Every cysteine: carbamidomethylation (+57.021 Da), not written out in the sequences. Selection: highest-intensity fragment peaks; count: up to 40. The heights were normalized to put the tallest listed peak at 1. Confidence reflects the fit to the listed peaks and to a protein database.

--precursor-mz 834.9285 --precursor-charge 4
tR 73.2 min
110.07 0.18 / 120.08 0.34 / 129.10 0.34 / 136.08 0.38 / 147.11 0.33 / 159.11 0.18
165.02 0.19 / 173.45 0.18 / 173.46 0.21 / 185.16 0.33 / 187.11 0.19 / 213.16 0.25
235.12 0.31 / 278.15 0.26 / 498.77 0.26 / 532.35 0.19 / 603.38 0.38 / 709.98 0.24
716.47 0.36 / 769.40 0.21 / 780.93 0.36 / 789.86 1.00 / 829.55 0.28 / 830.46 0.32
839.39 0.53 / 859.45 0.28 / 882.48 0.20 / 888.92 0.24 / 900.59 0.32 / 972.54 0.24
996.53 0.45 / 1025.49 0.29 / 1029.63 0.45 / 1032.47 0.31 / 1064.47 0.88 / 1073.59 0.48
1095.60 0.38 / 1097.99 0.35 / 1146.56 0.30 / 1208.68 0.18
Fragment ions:
| m/z | ion |
|---|---|
| 110.07 | Imm-H |
| 129.10 | y1-H2O |
| 147.11 | y1 |
| 159.11 | a2 |
| 187.11 | b2 |
| 532.35 | y5 |
| 603.38 | y6 |
| 716.47 | y7 |
| 780.93 | y15^2+ |
| 789.86 | b15^2+ |
| 829.55 | y8 |
| 830.46 | y16^2+ |
| 839.39 | b16^2+ |
| 888.92 | b17^2+ |
| 900.59 | y9 |
| 1029.63 | y10 |
| 1097.99 | b21^2+ |
Best candidate: VSSAVHIHGDETTEDVVSSEDIEALIASLGKK - high
Modifications: none
Molecular formula: C142H234N38O54
Bonds covered: 12 of 31
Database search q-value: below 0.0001
Protein match: Chemotaxis protein (SMUL_2300, A0AA86DYQ9)
Residues: 214-245
Protein's organism: Sulfurospirillum multivorans
Order not shown by the fragments: V1-S2, S3-D15, S18-D21, S28-K31

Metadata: The study covers Sulfurospirillum multivorans and Sulfurospirillum cavolei NBRC 109482. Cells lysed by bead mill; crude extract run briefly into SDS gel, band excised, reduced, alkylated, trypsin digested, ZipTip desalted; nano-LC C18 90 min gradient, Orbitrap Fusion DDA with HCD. Sample conditions: material: cells; extract: crude extract, short SDS gel cleanup. For digestion, trypsin was used. The instrument in this experiment was Orbitrap Fusion; ions were fragmented by HCD.